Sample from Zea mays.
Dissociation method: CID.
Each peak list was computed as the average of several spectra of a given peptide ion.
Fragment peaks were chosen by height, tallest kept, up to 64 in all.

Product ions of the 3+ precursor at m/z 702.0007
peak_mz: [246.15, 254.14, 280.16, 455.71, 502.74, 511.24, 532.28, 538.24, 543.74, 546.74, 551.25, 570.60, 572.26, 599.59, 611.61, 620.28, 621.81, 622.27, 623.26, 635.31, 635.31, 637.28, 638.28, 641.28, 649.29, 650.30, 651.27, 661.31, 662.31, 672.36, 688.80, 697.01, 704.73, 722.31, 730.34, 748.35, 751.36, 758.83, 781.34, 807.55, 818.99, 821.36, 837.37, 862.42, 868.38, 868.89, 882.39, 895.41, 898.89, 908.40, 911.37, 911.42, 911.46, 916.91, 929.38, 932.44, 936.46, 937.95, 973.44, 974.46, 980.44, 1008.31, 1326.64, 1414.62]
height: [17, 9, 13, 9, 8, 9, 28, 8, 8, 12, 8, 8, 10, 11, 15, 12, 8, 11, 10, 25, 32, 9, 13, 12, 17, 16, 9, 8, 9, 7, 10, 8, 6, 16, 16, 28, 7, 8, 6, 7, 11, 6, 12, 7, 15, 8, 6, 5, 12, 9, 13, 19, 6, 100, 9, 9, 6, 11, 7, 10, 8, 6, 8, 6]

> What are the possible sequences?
{"ASIPC[+57.0215]LHNQATYSETGQAR": "99%"}

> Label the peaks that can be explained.
y2 at 246.15; y5 at 532.28; y6 at 661.31; y7 at 748.35; y8 at 911.42; y15++ at 868.38; y16++ at 916.91; y16+++ at 611.61; y17++ at 973.44; b9++ at 511.24; b10++ at 546.74; b13++ at 722.31; b15++ at 837.37; y7-H2O at 730.34; y16-NH3++ at 908.40; b3-H2O at 254.14; b9-NH3++ at 502.74; b10-NH3++ at 538.24; internal-PC[+57.0215]LHN at 622.27; y15++ 13C at 868.89